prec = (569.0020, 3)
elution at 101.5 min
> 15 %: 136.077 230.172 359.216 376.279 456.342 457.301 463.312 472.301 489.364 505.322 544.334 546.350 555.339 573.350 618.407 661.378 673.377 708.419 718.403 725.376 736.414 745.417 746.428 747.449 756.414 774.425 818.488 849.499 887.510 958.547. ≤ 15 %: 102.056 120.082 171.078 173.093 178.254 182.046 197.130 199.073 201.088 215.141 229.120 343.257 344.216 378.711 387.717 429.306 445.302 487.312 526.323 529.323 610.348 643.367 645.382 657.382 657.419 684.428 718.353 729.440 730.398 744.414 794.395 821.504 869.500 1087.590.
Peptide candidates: {"[TMT6plex]-NLSETIAELEK[TMT6plex]": 0.99}
Modifications: a TMT 6/10/11-plex tag on the N-terminus and a TMT 6/10/11-plex tag on K11
Chemical formula: C69[13C]8H131N15[15N]2O25
Calculated monoisotopic mass: 1703.9711 Da
Matched intensity: 53%
Bonds covered: 10 of 10
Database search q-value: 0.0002
Protein's organism: Desulfitobacterium hafniense
Neutral mass: 1703.984 Da
Order not shown by the fragments: none
Annotation: 102.056 imm. E, 173.093 internal-AE-CO, 197.130 internal-TI-H2O, 201.088 internal-AE, 215.141 internal-TI, 230.172 intact tag, 344.216 b1, 376.279 y1, 429.306 a2, 457.301 b2, 487.312 y2-H2O, 505.322 y2, 526.323 b3-H2O, 544.334 b3, 618.407 y3, 645.382 a4, 673.377 b4, 729.440 y4-H2O, 746.428 a5, 747.449 y4, 756.414 b5-H2O, 774.425 b5, 818.488 y5, 869.500 b6-H2O, 887.510 b6, 958.547 b7, 1087.590 b8

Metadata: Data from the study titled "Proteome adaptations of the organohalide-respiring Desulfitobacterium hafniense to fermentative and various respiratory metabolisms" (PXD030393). Taxonomy: Desulfitobacterium hafniense DCB-2. The digest was prepared with trypsin. Mass spectrometer: Orbitrap Fusion Lumos. Fragmentation method: HCD.